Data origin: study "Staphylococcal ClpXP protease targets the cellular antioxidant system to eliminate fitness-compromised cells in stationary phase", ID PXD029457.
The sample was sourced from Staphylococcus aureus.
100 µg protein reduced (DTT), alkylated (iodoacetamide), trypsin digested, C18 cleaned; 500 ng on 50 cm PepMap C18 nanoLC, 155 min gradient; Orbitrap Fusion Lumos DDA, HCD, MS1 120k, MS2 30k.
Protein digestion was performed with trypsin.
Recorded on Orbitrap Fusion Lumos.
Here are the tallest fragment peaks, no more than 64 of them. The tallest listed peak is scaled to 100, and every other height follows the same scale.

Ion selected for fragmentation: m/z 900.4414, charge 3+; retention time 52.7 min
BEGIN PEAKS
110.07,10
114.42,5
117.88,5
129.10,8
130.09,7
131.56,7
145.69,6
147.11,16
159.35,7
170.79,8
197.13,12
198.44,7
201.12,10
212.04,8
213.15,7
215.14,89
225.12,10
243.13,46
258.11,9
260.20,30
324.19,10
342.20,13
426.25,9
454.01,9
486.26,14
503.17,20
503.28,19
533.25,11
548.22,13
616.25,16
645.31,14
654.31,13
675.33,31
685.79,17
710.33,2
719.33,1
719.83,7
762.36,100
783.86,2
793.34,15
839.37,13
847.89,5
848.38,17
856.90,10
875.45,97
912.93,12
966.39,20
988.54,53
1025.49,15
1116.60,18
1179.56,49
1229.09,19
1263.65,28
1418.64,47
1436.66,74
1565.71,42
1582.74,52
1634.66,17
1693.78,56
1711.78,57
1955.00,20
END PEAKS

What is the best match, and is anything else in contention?
1. EIVTSNHFNHQEFQIISGDQDIK - 0.99

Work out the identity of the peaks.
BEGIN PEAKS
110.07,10 H immonium
114.42,5 ?
117.88,5 ?
129.10,8 y1-H2O
130.09,7 y1-NH3
131.56,7 ?
145.69,6 ?
147.11,16 y1
159.35,7 ?
170.79,8 ?
197.13,12 ?
198.44,7 ?
201.12,10 internal VT
212.04,8 ?
213.15,7 ?
215.14,89 a2
225.12,10 b2-H2O
243.13,46 b2
258.11,9 ?
260.20,30 y2
324.19,10 b3-H2O
342.20,13 b3
426.25,9 ?
454.01,9 ?
486.26,14 y4-NH3
503.17,20 ?
503.28,19 y4
533.25,11 ?
548.22,13 ?
616.25,16 ?
645.31,14 b11-H2O^2+
654.31,13 b11^2+
675.33,31 y6
685.79,17 ?
710.33,2 b12-NH3^2+
719.33,1 ?
719.83,7 ?
762.36,100 y7
783.86,2 b13-NH3^2+
793.34,15 ?
839.37,13 ?
847.89,5 b14-NH3^2+
848.38,17 ?
856.90,10 ?
875.45,97 y8
912.93,12 b15^2+
966.39,20 ?
988.54,53 y9
1025.49,15 ?
1116.60,18 y10
1179.56,49 b10
1229.09,19 y21^2+
1263.65,28 y11
1418.64,47 b12-H2O
1436.66,74 b12
1565.71,42 b13-H2O
1582.74,52 ?
1634.66,17 ?
1693.78,56 b14-H2O
1711.78,57 b14
1955.00,20 ?
END PEAKS

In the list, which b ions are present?
b2, b3, b10, b11, b12, b14 and b15.

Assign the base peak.
Assignment for m/z 762.36: y7, i.e. the last 7 residues (SGDQDIK), charge 1+.

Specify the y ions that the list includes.
y1, y2, y4, y6, y7, y8, y9, y10, y11 and y21.

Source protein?
Oxidoreductase ylbE (A0A224B1B6), residues 188 to 210 (other genes whose proteins hold it: 5).